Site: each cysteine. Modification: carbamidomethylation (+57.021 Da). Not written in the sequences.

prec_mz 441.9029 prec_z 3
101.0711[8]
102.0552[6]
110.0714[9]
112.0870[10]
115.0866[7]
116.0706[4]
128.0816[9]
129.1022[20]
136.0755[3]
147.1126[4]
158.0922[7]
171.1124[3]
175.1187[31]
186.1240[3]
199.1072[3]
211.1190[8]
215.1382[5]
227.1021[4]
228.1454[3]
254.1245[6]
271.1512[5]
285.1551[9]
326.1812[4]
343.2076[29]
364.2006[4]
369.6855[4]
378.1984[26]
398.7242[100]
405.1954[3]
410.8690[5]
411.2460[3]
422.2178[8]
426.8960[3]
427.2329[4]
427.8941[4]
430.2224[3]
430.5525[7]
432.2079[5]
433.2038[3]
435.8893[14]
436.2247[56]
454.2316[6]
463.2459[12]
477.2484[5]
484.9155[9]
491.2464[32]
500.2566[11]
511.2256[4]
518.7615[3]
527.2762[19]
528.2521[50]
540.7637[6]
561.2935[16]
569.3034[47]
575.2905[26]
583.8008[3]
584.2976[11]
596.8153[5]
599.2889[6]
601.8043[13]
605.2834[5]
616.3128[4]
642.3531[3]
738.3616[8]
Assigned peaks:
- 175.1187: y1
- 343.2076: y3
- 569.3034: y5
- 285.1551: y5++
- 398.7242: y7++
- 463.2459: y8++
- 527.2762: y9++
- 271.1512: b2
- 528.2521: b4
- 599.2889: b5
- 378.1984: b6++
- 491.2464: b8++
- 575.2905: b10++
- 158.0922: y1-NH3
- 228.1454: y2-H2O
- 326.1812: y3-NH3
- 518.7615: y9-NH3++
- 596.8153: y10-NH3++
- 254.1245: b2-NH3
- 511.2256: b4-NH3
- 738.3616: b6-NH3
- 369.6855: b6-NH3++
- 500.2566: a4
- 436.2247: parent-NH3+++
- 199.1072: internal PE-CO
- 227.1021: internal PE
- 101.0711: imm. Q
- 102.0552: imm. E
- 112.0870: imm. R-NH3
Proposed peptide: NRQEARPEPAR (prob. 0.99)
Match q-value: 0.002
From protein: Double-stranded RNA-specific adenosine deaminase (ADAR, P55265)
Cleavage: one end was not made by the enzyme

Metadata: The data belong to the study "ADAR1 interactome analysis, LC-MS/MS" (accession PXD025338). Species: Homo sapiens. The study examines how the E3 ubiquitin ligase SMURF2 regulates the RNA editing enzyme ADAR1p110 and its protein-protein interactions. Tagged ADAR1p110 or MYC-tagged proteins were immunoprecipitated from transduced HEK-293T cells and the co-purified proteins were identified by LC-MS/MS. Transduced HEK-293T cells lysed in 1% NP-40; anti-FLAG or anti-MYC immunoprecipitation, urea wash and 8 M urea elution; LC-MS/MS on Q Exactive, searched as human isoforms database. Experimental condition: strain: HEK-293T; material: cells. The peptides come from proteins digested with trypsin. Instrument used: Q Exactive. Fragmentation used: HCD.